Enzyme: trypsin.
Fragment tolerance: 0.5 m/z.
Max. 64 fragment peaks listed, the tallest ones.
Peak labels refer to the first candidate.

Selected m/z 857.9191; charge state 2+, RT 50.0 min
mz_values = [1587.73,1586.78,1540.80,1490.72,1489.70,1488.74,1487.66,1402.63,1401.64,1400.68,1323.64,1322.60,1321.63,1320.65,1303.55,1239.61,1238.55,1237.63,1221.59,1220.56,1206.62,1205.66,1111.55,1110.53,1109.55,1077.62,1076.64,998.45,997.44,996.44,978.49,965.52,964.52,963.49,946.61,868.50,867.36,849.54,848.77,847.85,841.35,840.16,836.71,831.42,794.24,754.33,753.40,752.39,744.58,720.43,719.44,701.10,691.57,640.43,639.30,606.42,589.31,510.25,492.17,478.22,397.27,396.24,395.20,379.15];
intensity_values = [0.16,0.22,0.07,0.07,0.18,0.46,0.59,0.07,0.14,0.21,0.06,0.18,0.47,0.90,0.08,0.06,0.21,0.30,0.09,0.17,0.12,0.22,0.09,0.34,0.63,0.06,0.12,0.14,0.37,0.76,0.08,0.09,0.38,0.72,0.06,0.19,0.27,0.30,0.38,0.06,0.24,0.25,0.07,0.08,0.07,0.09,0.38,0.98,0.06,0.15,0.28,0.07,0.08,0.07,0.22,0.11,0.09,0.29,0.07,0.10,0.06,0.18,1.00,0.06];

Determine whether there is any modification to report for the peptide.
No reportable modification.

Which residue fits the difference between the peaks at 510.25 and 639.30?
Observed 129.05, residue mass 129.04, matched to glutamate (E).

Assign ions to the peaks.
395.20 is y3 | 396.24 is y3 M+1 | 478.22 is b4 | 492.17 is y4-H2O | 510.25 is y4 | 589.31 is b5-NH3 | 606.42 is b5 | 639.30 is y5 | 640.43 is y5 M+1 | 691.57 is a6 | 701.10 is y11²⁺ | 719.44 is b6 | 720.43 is b6 M+1 | 744.58 is y12²⁺ | 752.39 is y6 | 753.40 is y6 M+1 | 831.42 is b7-NH3 | 848.77 is precursor-H2O²⁺ | 867.36 is y7 | 868.50 is y7 M+1 | 946.61 is b8-NH3 | 963.49 is b8 | 964.52 is b8 M+1 | 978.49 is y8-H2O | 996.44 is y8 | 997.44 is y8 M+1 | 1076.64 is b9 | 1077.62 is b9 M+1 | 1109.55 is y9 | 1110.53 is y9 M+1 | 1205.66 is b10 | 1206.62 is b10 M+1 | 1220.56 is y10-NH3 | 1221.59 is y10-NH3 M+1 | 1237.63 is y10 | 1238.55 is y10 M+1 | 1303.55 is b11-NH3 | 1320.65 is b11 | 1321.63 is b11 M+1 | 1400.68 is y11 | 1401.64 is y11 M+1 | 1487.66 is y12 | 1488.74 is y12 M+1 | 1540.80 is b13 | 1586.78 is y13 | 1587.73 is y13 M+1

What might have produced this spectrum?
  KVSYQIEDLEDGYR (prob. 0.99)

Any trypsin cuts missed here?
1, namely after K1.